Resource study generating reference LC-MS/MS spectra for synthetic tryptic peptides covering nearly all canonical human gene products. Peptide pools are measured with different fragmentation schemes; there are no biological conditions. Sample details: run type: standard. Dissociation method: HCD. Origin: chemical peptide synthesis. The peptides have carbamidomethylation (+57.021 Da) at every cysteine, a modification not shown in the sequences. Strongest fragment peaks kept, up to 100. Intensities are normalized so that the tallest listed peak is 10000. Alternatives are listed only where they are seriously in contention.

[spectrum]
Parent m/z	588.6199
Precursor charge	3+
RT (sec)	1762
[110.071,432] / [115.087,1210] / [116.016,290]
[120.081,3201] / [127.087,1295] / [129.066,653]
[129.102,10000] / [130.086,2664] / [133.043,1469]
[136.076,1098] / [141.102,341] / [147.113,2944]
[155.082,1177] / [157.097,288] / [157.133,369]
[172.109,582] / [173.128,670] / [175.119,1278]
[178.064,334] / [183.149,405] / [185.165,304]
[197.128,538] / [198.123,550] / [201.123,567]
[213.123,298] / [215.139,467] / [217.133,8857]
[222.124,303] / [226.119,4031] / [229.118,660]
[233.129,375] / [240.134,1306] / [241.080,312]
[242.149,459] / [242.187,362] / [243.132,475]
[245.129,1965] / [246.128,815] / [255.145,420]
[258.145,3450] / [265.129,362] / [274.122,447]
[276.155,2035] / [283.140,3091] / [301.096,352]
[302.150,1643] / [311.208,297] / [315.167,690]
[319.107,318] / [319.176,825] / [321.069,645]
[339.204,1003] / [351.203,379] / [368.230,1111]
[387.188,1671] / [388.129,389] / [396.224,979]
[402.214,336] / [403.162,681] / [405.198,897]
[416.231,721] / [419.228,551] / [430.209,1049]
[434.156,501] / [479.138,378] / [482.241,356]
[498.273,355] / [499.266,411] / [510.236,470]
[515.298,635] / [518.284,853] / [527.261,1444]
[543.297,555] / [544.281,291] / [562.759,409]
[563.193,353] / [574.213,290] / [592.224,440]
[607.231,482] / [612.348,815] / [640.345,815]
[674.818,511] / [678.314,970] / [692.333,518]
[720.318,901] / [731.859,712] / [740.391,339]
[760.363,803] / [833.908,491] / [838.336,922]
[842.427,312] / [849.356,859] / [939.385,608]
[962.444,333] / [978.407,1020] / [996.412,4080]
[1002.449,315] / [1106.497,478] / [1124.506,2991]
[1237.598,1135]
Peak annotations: 120.081: imm. F | 127.087: internal-GP-CO | 129.102: y1-H2O | 130.086: y1-NH3 | 133.043: imm. C(cam) | 147.113: y1 | 155.082: internal-GP | 198.123: internal-PQ-CO | 215.139: internal-LE-CO | 217.133: a2 | 226.119: internal-PQ | 242.149: internal-QI | 242.187: internal-IK | 243.132: internal-LE | 245.129: b2 | 246.128: internal-CL-CO | 258.145: y2-H2O | 274.122: internal-CL | 276.155: y2 | 283.140: internal-GPQ | 301.096: internal-GTC-H2O | 302.150: b3 | 319.107: internal-GTC | 321.069: internal-CC | 339.204: internal-PQI | 387.188: y3-H2O | 396.224: internal-GPQI | 403.162: internal-CLE | 405.198: y3 | 430.209: internal-FGPQ | 434.156: internal-CCL | 479.138: internal-GTCC | 499.266: a5 | 510.236: b5-NH3 | 518.284: y4 | 527.261: b5 | 562.759: y9^2 | 563.193: internal-CCLE | 612.348: a6 | 640.345: b6 | 674.818: y11-NH3^2 | 678.314: y5 | 731.859: y12^2 | 760.363: y13^2 | 833.908: y14^2 | 838.336: y6 | 939.385: y7 | 978.407: y8-H2O | 996.412: y8 | 1106.497: y9-H2O | 1124.506: y9 | 1237.598: y10
Rank 1: PFGPQIKGTCCLEEK (secure)
Mods: only the fixed ones
Formula: C76H122N20O24S2
Precursor error: -0.2 ppm
Share of listed intensity explained: 76%
Measured neutral mass: 1762.838 Da
Order not fixed by the main ion series: P4-Q5